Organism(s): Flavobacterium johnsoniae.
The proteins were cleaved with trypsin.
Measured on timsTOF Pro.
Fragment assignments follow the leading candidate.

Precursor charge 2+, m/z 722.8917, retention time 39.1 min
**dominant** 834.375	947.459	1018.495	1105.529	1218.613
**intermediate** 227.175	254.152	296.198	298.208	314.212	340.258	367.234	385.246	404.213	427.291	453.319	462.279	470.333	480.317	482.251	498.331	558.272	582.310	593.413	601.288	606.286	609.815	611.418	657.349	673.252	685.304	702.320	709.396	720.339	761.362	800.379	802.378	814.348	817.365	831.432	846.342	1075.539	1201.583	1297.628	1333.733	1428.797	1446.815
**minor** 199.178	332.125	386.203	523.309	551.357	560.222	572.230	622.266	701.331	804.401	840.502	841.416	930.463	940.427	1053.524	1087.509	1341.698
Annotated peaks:
mz,ion
404.213,y3 +EQK
606.286,y4 +W(ox)
720.339,y5 +N
834.375,y6 +N
947.459,y7 +I
1018.495,y8 +A
1105.529,y9 +S
1218.613,y10 +L
609.815,y10++
227.175,b2 +LL
340.258,b3 +L
427.291,b4 +S
498.331,b5 +A
611.418,b6 +I
386.203,y3-H2O
702.320,y5-H2O
1087.509,y9-H2O
1201.583,y10-NH3
601.288,y10-NH3++
657.349,y11-H2O++
480.317,b5-H2O
593.413,b6-H2O
199.178,a2
470.333,a5
332.125,int. W(ox)E
385.246,int. LLSA
Proposed sequence: LLLSAINNW(ox)EQK (highly likely, 90%)
Modified residues: oxidation on W9; Chemical formula: C65H105N17O20; Calculated monoisotopic mass: 1443.7722 Da; Error: -2.3 ppm; Backbone bonds with an ion: 8 of 11; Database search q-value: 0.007; Species: Flavobacterium johnsoniae; Observed mass: 1443.769 Da; Stretches of unproven order: E10-K12